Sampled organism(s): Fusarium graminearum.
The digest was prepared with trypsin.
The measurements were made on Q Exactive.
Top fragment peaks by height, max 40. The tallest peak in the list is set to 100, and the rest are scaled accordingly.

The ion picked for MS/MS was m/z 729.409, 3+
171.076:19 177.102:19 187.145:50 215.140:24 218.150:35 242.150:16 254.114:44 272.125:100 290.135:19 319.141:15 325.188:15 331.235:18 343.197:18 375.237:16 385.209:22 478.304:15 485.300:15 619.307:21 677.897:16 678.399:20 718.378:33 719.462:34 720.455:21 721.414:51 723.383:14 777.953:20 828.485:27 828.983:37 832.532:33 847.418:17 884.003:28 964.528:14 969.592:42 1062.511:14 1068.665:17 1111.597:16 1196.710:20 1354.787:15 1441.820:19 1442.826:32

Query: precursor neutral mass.
2185.205 Da, obtained as 3 × (m/z − 1.00728).

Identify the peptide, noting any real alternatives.
STTLQTISGTGAVHLGALFLAK
Posterior probability: 99%
Could also be: none

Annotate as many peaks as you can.
218.150 -> y2, 331.235 -> y3, 478.304 -> y4, 832.532 -> y8, 969.592 -> y9, 485.300 -> y9 2+, 1068.665 -> y10, 1196.710 -> y12, 1354.787 -> y14, 677.897 -> y14 2+, 1441.820 -> y15, 721.414 -> y15 2+, 777.953 -> y16 2+, 828.485 -> y17 2+, 290.135 -> b3, 884.003 -> y18-NH3 2+, 171.076 -> b2-H2O, 272.125 -> b3-H2O, 385.209 -> b4-H2O, 187.145 -> int(TL-CO), 215.140 -> int(TL), 242.150 -> int(LQ), 325.188 -> int(TLQ-H2O), 343.197 -> int(TLQ), 678.399 -> y14 2+ M+1, 828.983 -> y17 2+ M+1, 1442.826 -> y15 M+1

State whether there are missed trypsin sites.
The peptide contains none.

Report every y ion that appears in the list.
y2, y3, y4, y8, y9, y10, y12, y14, y15, y16 and y17.

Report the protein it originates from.
Aspartate aminotransferase (FUG_LOCUS462781, A0A2H3FH62, Gibberella zeae), residues 155 to 176.